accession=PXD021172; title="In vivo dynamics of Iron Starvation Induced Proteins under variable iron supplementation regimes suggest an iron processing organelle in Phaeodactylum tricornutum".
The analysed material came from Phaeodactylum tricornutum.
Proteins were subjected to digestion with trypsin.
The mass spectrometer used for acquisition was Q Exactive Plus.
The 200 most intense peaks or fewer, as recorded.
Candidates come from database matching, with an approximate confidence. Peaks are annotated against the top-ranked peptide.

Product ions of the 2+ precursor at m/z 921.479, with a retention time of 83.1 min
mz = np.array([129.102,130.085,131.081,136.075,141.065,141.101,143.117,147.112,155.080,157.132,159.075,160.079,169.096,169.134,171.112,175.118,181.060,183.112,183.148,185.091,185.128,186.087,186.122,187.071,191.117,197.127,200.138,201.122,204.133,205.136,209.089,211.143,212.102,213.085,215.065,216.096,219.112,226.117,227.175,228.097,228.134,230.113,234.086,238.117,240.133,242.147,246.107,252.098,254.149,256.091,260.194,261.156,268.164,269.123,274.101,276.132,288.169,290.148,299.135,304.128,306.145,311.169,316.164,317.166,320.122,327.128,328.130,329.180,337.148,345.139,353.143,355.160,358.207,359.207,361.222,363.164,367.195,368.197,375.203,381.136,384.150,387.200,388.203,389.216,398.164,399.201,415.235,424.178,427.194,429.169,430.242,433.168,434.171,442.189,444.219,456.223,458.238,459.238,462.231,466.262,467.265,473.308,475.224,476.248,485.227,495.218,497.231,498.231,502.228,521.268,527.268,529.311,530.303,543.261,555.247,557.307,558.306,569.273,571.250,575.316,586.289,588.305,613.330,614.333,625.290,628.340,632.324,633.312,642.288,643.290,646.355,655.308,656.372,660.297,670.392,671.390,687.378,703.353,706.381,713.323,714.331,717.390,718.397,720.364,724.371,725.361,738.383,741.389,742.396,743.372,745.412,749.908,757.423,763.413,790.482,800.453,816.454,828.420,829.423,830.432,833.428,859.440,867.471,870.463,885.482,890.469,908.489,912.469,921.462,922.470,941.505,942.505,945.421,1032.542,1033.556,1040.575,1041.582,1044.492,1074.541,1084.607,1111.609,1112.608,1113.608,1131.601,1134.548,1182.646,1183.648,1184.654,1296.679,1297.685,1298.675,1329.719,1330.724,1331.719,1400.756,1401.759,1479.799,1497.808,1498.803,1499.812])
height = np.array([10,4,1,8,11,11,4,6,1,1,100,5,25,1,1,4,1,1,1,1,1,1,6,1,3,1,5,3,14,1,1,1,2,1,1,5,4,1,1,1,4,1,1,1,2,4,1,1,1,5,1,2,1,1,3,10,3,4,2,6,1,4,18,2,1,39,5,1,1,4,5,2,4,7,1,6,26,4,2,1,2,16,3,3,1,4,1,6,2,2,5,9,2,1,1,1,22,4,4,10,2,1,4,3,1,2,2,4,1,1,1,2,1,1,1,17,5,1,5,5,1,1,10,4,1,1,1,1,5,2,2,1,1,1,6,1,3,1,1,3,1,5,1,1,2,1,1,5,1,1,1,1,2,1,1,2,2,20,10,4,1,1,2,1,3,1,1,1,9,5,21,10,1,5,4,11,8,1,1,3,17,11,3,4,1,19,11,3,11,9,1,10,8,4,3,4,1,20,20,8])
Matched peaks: 147.112 -> y1; 204.133 -> y2; 367.195 -> y3; 466.262 -> y4; 613.330 -> y5; 741.389 -> y6; 828.420 -> y7; 941.505 -> y8; 1040.575 -> y9; 1111.609 -> y10; 1182.646 -> y11; 1329.719 -> y12; 1400.756 -> y13; 1497.808 -> y14; 159.075 -> b2; 345.139 -> b3; 442.189 -> b4; 660.297 -> b6; 129.102 -> y1-H2O; 130.085 -> y1-NH3; 186.122 -> y2-H2O; 1479.799 -> y14-H2O; 833.428 -> y15-H2O++; 141.065 -> b2-H2O; 327.128 -> b3-H2O; 424.178 -> b4-H2O; 495.218 -> b5-H2O; 642.288 -> b6-H2O; 713.323 -> b7-H2O; 131.081 -> a2; 912.469 -> p-H2O++; 141.101 -> PA-CO internal; 143.117 -> AV-CO internal; 169.096 -> PA internal; 171.112 -> AV internal; 183.112 -> LS-H2O internal; 191.117 -> AF-CO internal; 201.122 -> LS internal; 216.096 -> SQ internal; 219.112 -> AF internal; 242.147 -> AAV internal; 246.107 -> SE[Carbamidomethyl]-CO internal; 256.091 -> SE[Carbamidomethyl]-H2O internal; 274.101 -> SE[Carbamidomethyl] internal; 276.132 -> QF internal; 290.148 -> AFA internal; 311.169 -> LSQ-H2O internal; 316.164 -> PAF internal; 329.180 -> LSQ internal; 337.148 -> E[Carbamidomethyl]PA-H2O internal; 355.160 -> E[Carbamidomethyl]PA internal; 363.164 -> SQF internal; 375.203 -> QFV internal; 387.200 -> PAFA internal; 389.216 -> FAAV internal; 458.238 -> PAFAA internal; 462.231 -> SQFV internal; 476.248 -> LSQF internal; 502.228 -> E[Carbamidomethyl]PAF internal; 557.307 -> PAFAAV internal; 136.075 -> imm Y; 160.079 -> b2 13C; 205.136 -> y2 13C; 317.166 -> PAF internal 13C; 328.130 -> b3-H2O 13C; 368.197 -> y3 13C; 388.203 -> PAFA internal 13C; 459.238 -> PAFAA internal 13C; 467.265 -> y4 13C; 558.306 -> PAFAAV internal 13C; 614.333 -> y5 13C; 643.290 -> b6-H2O 13C; 714.331 -> b7-H2O 13C; 742.396 -> y6 13C; 829.423 -> y7 13C; 830.432 -> y7 13C2; 942.505 -> y8 13C; 1041.582 -> y9 13C; 1112.608 -> y10 13C; 1113.608 -> y10 13C2; 1183.648 -> y11 13C; 1184.654 -> y11 13C2; 1330.724 -> y12 13C; 1331.719 -> y12 13C2; 1401.759 -> y13 13C; 1498.803 -> y14 13C; 1499.812 -> y14 13C2
Top hit: ASE[Carbamidomethyl]PAFAAVLSQFVYGK (70%) or something else (30%)